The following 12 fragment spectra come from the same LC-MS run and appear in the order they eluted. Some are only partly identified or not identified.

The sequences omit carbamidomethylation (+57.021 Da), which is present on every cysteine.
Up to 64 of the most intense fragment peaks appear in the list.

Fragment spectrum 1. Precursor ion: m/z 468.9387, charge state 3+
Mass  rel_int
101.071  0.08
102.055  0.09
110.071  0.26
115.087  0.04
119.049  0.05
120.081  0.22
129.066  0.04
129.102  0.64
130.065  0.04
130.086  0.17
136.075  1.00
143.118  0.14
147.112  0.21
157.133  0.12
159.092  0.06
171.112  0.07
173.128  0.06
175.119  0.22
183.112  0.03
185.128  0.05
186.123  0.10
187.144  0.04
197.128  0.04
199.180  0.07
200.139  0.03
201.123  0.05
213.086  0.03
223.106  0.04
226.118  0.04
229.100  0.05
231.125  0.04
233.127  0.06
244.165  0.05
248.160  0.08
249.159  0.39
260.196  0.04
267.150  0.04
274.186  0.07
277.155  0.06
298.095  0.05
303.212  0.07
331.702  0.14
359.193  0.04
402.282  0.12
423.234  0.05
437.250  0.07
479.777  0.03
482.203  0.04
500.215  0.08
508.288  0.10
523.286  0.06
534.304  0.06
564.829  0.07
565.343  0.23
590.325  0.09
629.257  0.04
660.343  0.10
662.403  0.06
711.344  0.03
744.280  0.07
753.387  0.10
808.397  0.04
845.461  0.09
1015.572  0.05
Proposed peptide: YIIGIGKHFQTK (0.99)
Elemental formula: C67H105N17O16; Residues whose order the peaks leave open: Y1-I2, G6-K7, F9-Q10
Annotated peaks:
- 136.08: imm. Y
- 129.10: y1-H2O
- 249.16: a2
- 110.07: imm. H
- 120.08: imm. F
- 147.11: y1
- 130.09: y1-NH3
- 143.12: int(IG-CO)
- 508.29: y9++
- 660.34: y5
- 186.12: int(GK)
- 845.46: y7
- 248.16: y2
- 101.07: imm. Q
- 564.83: y10++
- 171.11: int(IG)
- 277.16: b2
- 523.29: y4
- 423.23: y7++
- 1015.57: y9
- 359.19: y3-NH3
- 479.78: y8++

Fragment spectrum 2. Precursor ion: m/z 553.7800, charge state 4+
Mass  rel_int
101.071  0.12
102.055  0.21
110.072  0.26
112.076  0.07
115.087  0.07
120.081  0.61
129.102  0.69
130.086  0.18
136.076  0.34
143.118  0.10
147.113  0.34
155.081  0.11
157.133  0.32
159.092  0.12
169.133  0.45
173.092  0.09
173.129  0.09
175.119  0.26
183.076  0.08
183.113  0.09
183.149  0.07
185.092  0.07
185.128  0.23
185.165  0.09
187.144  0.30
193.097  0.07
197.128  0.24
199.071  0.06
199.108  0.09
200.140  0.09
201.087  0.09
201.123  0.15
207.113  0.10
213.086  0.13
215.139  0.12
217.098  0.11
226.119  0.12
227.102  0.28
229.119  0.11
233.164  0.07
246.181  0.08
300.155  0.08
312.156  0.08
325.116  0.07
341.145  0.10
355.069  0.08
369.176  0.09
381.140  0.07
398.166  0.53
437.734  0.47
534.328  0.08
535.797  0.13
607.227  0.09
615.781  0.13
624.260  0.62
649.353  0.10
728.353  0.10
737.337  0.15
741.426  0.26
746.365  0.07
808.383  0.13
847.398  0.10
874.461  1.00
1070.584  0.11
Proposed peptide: [Acetyl]-M[Oxidation]GGEAPELALDPVPQDASTKK (0.90)
Elemental formula: C94H154N24O35S; Residues whose order the peaks leave open: M1-D11, P12-V13, P14-Q15, A17-K20
Annotated peaks:
- 874.46: y8
- 129.10: y1-H2O
- 437.73: y8++
- 147.11: y1
- 102.06: imm. E
- 130.09: y1-NH3
- 535.80: y10++
- 101.07: imm. Q
- 1070.58: y10
- 649.35: y6
- 341.15: int(PQD)
- 312.16: int(DPV)
- 183.08: b2-CH4SO
- 534.33: y5
- 300.16: int(ALD)

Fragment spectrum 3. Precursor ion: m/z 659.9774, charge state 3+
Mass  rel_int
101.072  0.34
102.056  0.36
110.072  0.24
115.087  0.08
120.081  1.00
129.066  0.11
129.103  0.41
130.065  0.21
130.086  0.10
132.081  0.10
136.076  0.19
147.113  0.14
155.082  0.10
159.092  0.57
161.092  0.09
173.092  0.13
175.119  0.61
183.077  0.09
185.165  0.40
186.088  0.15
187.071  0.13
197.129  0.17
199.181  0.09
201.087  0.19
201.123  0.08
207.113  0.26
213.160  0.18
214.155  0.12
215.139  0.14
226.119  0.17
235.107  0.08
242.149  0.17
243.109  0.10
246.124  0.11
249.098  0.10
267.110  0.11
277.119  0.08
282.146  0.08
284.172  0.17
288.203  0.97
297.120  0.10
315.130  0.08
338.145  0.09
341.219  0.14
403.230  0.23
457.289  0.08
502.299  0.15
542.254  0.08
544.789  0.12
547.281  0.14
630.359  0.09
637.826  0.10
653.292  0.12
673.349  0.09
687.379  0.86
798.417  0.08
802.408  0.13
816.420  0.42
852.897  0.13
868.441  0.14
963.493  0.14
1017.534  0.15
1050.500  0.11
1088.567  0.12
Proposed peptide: EAVGGQEAGESFEGQVDLR (0.99)
Elemental formula: C82H128N24O33; Residues whose order the peaks leave open: E1-A2, V3-Q6, E7-S11
Annotated peaks:
- 120.08: imm. F
- 288.20: y2
- 687.38: y6
- 175.12: y1
- 816.42: y7
- 102.06: a1
- 101.07: imm. Q
- 207.11: int(SF-CO)
- 403.23: y3
- 201.09: b2
- 186.09: int(GQ)
- 502.30: y4
- 963.49: y8
- 187.07: int(GE)
- 173.09: a2
- 653.29: b7-H2O
- 129.07: int(AG)
- 297.12: int(GQE-H2O)
- 243.11: int(GGQ)
- 183.08: b2-H2O
- 630.36: y5
- 282.15: b3-H2O
- 542.25: b6
- 235.11: int(SF)
- 798.42: y7-H2O
- 315.13: int(GQE)
- 277.12: int(FE)

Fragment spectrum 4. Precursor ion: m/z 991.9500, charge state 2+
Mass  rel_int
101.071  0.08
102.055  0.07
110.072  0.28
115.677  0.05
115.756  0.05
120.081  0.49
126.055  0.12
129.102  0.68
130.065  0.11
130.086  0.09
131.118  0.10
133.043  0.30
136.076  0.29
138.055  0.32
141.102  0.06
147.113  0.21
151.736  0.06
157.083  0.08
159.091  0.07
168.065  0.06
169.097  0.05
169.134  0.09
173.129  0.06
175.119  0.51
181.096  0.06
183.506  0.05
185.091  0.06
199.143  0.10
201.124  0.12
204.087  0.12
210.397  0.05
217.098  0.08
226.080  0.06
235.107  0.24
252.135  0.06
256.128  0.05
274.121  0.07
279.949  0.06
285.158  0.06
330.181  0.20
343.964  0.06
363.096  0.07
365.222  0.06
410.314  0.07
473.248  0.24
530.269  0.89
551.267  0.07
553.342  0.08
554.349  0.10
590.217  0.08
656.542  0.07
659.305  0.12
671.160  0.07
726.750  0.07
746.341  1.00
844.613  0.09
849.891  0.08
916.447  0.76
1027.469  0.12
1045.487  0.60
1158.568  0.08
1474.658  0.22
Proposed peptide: FSLCSDNLEGISEGPSNR picked at isotope +1 (0.90)
Elemental formula: C81H128N24O32S; Residues whose order the peaks leave open: F1-S2, L3-C4, S5-N7, G10-I11, P15-N17
Annotated peaks:
- 746.34: y7
- 530.27: y5
- 916.45: y9
- 1045.49: y10
- 175.12: y1
- 120.08: imm. F
- 133.04: imm. C(cam)
- 473.25: y4
- 235.11: b2
- 1474.66: y14
- 330.18: b3-H2O
- 659.31: y6
- 1027.47: y10-H2O
- 201.12: int(SL)
- 217.10: b2-H2O
- 1158.57: y11
- 102.06: imm. E
- 274.12: int(LC)
- 363.10: int(CSD)
- 185.09: int(PS)
- 173.13: int(SL-CO)

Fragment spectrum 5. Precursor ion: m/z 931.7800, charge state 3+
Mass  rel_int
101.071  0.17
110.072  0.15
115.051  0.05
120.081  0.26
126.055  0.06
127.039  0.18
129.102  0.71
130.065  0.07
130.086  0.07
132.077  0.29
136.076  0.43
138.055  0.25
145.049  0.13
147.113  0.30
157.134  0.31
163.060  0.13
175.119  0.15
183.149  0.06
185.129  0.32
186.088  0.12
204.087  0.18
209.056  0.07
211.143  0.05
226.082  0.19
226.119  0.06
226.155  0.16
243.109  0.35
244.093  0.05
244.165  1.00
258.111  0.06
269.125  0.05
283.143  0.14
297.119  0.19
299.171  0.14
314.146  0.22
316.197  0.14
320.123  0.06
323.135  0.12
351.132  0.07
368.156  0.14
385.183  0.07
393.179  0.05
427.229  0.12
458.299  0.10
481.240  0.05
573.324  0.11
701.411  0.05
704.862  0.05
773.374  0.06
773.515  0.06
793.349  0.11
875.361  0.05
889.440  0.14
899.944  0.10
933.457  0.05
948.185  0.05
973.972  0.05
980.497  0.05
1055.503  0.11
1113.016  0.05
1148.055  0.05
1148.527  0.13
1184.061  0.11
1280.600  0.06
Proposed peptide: LANQAADYFGDAFKQCQ[Deamidated]YKDTLPK (0.50); or LANQAADYFGDAFKQ[Deamidated]CQYKDTLPK (0.45)
Annotated peaks for the leading candidate:
- 244.17: y2
- 129.10: y1-H2O
- 136.08: imm. Y
- 185.13: b2
- 157.13: a2
- 147.11: y1
- 120.08: imm. F
- 314.15: int(ANQ)
- 101.07: imm. Q
- 226.16: y2-H2O
- 299.17: b3
- 1148.53: y19++
- 427.23: b4
- 1184.06: y20++
- 573.32: y5
- 1055.50: y17++
- 458.30: y4
- 130.09: y1-NH3
- 385.18: int(ANQA)
- 258.11: int(AAD)
- 320.12: int(FGD)
- 973.97: y16++
- 481.24: b5-NH3
- 244.09: int(GDA)
- 1113.02: y18++

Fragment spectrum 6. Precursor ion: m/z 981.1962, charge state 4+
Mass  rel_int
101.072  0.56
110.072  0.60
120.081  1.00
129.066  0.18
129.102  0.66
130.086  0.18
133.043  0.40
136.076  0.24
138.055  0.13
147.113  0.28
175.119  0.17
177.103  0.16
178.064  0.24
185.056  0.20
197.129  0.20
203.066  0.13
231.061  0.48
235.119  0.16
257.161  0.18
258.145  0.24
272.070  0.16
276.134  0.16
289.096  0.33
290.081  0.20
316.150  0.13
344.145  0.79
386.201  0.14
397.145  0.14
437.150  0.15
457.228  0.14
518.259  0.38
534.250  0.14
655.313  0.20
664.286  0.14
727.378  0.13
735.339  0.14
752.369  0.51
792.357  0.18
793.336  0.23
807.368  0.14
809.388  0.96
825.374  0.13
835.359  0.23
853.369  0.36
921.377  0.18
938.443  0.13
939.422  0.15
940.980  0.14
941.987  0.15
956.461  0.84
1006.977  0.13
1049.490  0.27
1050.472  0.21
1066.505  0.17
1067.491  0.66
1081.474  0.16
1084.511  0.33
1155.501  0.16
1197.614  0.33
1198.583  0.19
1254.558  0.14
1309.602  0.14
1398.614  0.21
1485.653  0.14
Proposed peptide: DDILN[Deamidated]GSHPVSFDKACEFAGFQCQIQFGPHNEQK (0.90)
Elemental formula: C171H249N47O56S2; Residues whose order the peaks leave open: N5-H8, P9-V10, S11-D13, K14-G20, Q22-Q24, N31-Q33
Annotated peaks:
- 120.08: imm. F
- 809.39: y7
- 956.46: y8
- 344.15: b3
- 1067.49: y9-NH3
- 129.10: y1-H2O
- 110.07: imm. H
- 101.07: imm. Q
- 752.37: y6
- 231.06: b2
- 133.04: imm. C(cam)
- 518.26: y4
- 853.37: b8
- 1084.51: y9
- 289.10: int(QC)
- 1197.61: y10
- 147.11: y1
- 1049.49: b10
- 258.15: y2-NH3
- 835.36: b8-H2O
- 1398.61: b13
- 290.08: int(CE)
- 197.13: int(PV)
- 655.31: y5
- 792.36: y7-NH3
- 257.16: y2-H2O
- 130.09: y1-NH3
- 129.07: int(AG)
- 1066.51: y9-H2O
- 272.07: int(CE-H2O)
- 276.13: int(FQ)
- 235.12: int(HP)
- 1081.47: b20++
- 939.42: y8-NH3
- 437.15: int(CEF)
- 807.37: y13++
- 397.15: int(N[Deamidated]GSH)
- 457.23: b4
- 534.25: y9-NH3++
- 735.34: y6-NH3
- 386.20: y3-H2O
- 203.07: a2
- 938.44: y8-H2O
- 825.37: a8
- 316.15: a3

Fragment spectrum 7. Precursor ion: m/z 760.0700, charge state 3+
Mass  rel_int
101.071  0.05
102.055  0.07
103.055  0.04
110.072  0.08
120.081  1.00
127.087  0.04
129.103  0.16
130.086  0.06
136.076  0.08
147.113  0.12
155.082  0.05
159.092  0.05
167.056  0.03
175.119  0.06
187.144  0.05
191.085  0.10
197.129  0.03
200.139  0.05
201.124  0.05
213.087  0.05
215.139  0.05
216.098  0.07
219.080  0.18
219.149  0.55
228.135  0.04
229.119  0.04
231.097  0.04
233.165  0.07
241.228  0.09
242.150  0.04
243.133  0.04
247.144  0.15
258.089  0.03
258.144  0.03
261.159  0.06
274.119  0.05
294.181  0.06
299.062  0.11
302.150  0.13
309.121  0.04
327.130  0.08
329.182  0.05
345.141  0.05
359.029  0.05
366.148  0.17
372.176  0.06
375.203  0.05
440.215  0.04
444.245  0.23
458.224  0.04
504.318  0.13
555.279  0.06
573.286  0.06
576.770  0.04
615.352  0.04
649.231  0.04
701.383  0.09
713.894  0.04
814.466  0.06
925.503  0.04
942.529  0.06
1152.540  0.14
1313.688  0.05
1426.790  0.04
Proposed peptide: FVETN[Deamidated]LFLEEIQIKEPAEK (0.50); or FVETNLFLEEIQIKEPAEK picked at isotope +1 (0.50)
Annotated peaks for the leading candidate:
- 120.08: imm. F
- 219.15: a2
- 444.25: y4
- 129.10: y1-H2O
- 247.14: b2
- 147.11: y1
- 701.38: y6
- 102.06: imm. E
- 233.17: int(LF-CO)
- 130.09: y1-NH3
- 261.16: int(LF)
- 814.47: y7
- 555.28: y5-H2O
- 942.53: y8
- 573.29: y5
- 372.18: int(LEE)
- 215.14: int(LE-CO)
- 329.18: y3-H2O
- 213.09: int(ET-H2O)
- 1313.69: y11
- 201.12: int(VE-CO)
- 101.07: imm. Q
- 925.50: y8-NH3
- 243.13: int(LE)
- 242.15: int(IQ)
- 229.12: int(VE)
- 713.89: y12++
- 1426.79: y12
- 231.10: int(ET)
- 258.14: y2-H2O

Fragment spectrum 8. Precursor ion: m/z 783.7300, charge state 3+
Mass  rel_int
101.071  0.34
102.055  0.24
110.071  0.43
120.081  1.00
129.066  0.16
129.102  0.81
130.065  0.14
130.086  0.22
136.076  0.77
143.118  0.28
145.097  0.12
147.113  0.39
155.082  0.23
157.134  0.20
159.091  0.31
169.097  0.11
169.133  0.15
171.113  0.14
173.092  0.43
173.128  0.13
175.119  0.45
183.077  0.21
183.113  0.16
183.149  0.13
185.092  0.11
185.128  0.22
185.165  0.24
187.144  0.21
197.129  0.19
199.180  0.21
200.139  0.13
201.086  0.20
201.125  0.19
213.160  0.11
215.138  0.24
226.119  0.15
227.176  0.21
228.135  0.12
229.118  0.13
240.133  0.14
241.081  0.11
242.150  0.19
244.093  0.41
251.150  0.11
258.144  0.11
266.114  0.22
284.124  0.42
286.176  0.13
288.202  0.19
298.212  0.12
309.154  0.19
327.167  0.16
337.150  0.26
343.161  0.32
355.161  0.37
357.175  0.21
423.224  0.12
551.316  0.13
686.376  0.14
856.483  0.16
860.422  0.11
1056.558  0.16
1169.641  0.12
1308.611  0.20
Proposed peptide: EATAVVDQILAQEENWKFEK picked at isotope +1 (0.85)
Elemental formula: C105H162N26O35; Residues whose order the peaks leave open: E1-A2, T3-L10, A11-W16, F18-E19
Annotated peaks:
- 120.08: imm. F
- 129.10: y1-H2O
- 173.09: a2
- 284.12: b3-H2O
- 147.11: y1
- 355.16: b4-H2O
- 101.07: imm. Q
- 343.16: int(VDQ)
- 159.09: imm. W
- 102.06: a1
- 130.09: y1-NH3
- 357.18: int(DQI)
- 183.08: b2-H2O
- 201.09: b2
- 1308.61: y10
- 551.32: y4
- 423.22: y3
- 298.21: int(ILA)
- 258.14: y2-H2O

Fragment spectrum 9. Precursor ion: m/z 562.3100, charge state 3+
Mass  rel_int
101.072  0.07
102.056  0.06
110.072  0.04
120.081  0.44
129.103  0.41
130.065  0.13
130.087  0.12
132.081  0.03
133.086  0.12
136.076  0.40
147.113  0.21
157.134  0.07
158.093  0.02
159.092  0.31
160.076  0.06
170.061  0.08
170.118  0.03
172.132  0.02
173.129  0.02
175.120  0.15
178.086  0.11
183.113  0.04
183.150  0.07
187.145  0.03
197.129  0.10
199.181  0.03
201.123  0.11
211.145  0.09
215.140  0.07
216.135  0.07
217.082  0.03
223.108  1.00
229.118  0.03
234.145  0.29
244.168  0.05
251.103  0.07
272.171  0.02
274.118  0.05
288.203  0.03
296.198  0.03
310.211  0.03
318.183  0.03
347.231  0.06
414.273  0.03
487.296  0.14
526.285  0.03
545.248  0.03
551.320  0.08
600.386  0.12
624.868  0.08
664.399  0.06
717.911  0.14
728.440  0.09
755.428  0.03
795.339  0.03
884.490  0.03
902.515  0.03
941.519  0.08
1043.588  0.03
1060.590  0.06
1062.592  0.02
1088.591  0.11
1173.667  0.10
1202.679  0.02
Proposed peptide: SYWSDRLIIGFISK (0.90)
Elemental formula: C80H121N19O21; Residues whose order the peaks leave open: S1-Y2, S4-R6, G10-F11
Annotated peaks:
- 223.11: a2
- 120.08: imm. F
- 129.10: y1-H2O
- 136.08: imm. Y
- 159.09: imm. W
- 234.15: y2
- 147.11: y1
- 717.91: y12++
- 130.09: y1-NH3
- 201.12: int(IS)
- 551.32: y5
- 624.87: y11++
- 251.10: b2
- 216.14: y2-H2O
- 347.23: y3
- 664.40: y6
- 274.12: int(WS)
- 183.11: int(IS-H2O)
- 545.25: int(WSDR)
- 795.34: b6
- 318.18: int(IGF)
- 173.13: int(IS-CO)

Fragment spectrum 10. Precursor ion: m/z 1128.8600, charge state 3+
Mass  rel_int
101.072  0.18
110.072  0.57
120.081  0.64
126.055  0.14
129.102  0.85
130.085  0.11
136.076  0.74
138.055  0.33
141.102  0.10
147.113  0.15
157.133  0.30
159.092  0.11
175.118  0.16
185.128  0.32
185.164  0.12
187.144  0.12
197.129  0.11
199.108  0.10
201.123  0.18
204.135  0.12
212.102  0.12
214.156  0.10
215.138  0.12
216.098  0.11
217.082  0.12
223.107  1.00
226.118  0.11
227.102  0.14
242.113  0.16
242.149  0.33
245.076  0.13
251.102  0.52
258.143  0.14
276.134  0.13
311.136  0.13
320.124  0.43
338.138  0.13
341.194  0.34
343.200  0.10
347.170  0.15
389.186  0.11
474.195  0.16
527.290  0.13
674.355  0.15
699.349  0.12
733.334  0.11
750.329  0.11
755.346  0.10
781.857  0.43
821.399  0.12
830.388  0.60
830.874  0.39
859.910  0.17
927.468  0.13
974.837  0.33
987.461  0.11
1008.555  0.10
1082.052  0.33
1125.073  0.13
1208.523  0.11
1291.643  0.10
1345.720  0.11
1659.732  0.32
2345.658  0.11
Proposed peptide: SYSATIQAFQQIAADEPPPEGCNSFFSVHGK picked at isotope +1 (0.85)
Elemental formula: C150H219N39O49S; Residues whose order the peaks leave open: S1-Y2, A4-E16, P19-F25, S27-V28
Annotated peaks:
- 223.11: a2
- 129.10: y1-H2O
- 136.08: imm. Y
- 120.08: imm. F
- 830.39: y15++
- 110.07: imm. H
- 251.10: b2
- 320.12: b3-H2O
- 781.86: y14++
- 341.19: y3
- 242.15: int(IQ)
- 185.13: int(IA)
- 1659.73: y15
- 157.13: int(IA-CO)
- 101.07: imm. Q
- 674.36: y6
- 347.17: int(QAF)
- 147.11: y1
- 227.10: int(EP)
- 245.08: int(DE)
- 338.14: b3
- 527.29: y5
- 276.13: int(FQ)
- 215.14: int(TI)
- 217.08: int(DE-CO)
- 204.14: y2
- 187.14: int(TI-CO)
- 130.09: y1-NH3
- 733.33: y13++
- 197.13: int(TI-H2O)
- 214.16: int(IQ-CO)
- 343.20: int(TIQ)
- 199.11: int(EP-CO)

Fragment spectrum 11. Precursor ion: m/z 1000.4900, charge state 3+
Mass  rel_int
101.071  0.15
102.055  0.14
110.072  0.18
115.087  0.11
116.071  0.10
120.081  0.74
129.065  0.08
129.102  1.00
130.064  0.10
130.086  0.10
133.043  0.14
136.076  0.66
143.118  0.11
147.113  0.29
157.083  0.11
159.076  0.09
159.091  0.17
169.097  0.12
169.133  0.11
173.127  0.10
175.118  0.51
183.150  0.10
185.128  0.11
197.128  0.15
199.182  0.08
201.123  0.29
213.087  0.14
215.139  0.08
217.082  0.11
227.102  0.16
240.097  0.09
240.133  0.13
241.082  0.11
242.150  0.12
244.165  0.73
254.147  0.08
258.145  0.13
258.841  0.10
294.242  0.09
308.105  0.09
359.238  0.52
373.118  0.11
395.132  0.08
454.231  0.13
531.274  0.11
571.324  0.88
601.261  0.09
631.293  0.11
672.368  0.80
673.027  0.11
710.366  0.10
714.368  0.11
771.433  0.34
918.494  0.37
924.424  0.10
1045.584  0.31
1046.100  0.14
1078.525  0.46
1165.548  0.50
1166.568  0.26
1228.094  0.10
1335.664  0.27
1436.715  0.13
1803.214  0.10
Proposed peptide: KDLSSPSQ[Deamidated]YDTGVALTGLSCFVTPDLAR (0.60); or KDLSSPSQYDTGVALTGLSCFVTPDLAR picked at isotope +1 (0.25)
Annotated peaks for the leading candidate:
- 571.32: y5
- 672.37: y6
- 120.08: imm. F
- 136.08: imm. Y
- 359.24: y3
- 175.12: y1
- 1165.55: y10
- 1078.53: y9
- 918.49: y8
- 771.43: y7
- 201.12: int(LS)
- 1335.66: y12
- 227.10: b2-NH3
- 197.13: int(LT-H2O)
- 213.09: int(PD)
- 133.04: imm. C(cam)
- 1436.72: y13
- 240.13: int(TGV-H2O)
- 258.15: int(TGV)
- 185.13: int(AL)
- 217.08: int(SQ[Deamidated])
- 531.27: b5
- 173.13: int(LS-CO)
- 308.11: int(CF)
- 159.08: int(TG)
- 215.14: int(LT)

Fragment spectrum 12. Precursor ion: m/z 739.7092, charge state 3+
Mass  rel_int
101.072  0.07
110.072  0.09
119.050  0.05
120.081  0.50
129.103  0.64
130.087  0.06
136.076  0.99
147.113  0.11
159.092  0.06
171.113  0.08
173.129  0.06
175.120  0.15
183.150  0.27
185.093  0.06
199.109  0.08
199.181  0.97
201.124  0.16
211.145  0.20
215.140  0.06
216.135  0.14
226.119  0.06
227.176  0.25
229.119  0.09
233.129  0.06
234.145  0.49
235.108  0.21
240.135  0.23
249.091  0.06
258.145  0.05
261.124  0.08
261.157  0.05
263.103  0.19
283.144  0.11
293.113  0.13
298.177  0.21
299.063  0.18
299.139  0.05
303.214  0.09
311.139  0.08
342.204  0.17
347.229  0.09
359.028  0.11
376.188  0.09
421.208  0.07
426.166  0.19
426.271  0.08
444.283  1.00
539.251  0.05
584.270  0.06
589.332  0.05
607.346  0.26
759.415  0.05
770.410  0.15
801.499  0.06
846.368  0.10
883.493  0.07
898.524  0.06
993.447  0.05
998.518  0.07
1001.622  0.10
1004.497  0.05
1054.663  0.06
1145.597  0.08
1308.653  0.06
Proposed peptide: LLDFYEKYFDIYYPLSK (0.99)
Elemental formula: C111H153N19O29; Residues whose order the peaks leave open: F4-K7
Annotated peaks:
- 444.28: y4
- 136.08: imm. Y
- 199.18: a2
- 129.10: y1-H2O
- 120.08: imm. F
- 234.15: y2
- 183.15: int(PL-CO)
- 607.35: y5
- 227.18: b2
- 240.14: int(EK-H2O)
- 298.18: int(PLS)
- 235.11: int(DF-CO)
- 211.15: int(PL)
- 426.17: int(DFY)
- 263.10: int(DF)
- 342.20: b3
- 201.12: int(LS)
- 770.41: y6
- 216.14: y2-H2O
- 293.11: int(YE)
- 283.14: int(FY-CO)
- 147.11: y1
- 229.12: int(LD)
- 376.19: int(LDF)
- 347.23: y3
- 1145.60: y9
- 311.14: int(FY)
- 426.27: y4-H2O
- 261.12: int(YP)
- 883.49: y7
- 998.52: y8
- 421.21: int(YEK)
- 130.09: y1-NH3
- 173.13: int(LS-CO)
- 1308.65: y10
- 233.13: int(YP-CO)
- 584.27: int(YEKY)
- 589.33: y5-H2O
- 258.15: int(EK)
- 539.25: int(LDFY)

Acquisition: Taxon: Homo sapiens. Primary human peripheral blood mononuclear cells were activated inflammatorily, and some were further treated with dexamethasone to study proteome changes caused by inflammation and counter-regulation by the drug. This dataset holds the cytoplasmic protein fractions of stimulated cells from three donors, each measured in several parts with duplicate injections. Sample details: material: peripheral blood mononuclear cells; treatment: inflammatory stimulation; extract: cytoplasmic protein fraction; method: Q Exactive, shotgun LC-MS/MS. Cleavage enzyme: trypsin. Peptide fragmentation: HCD.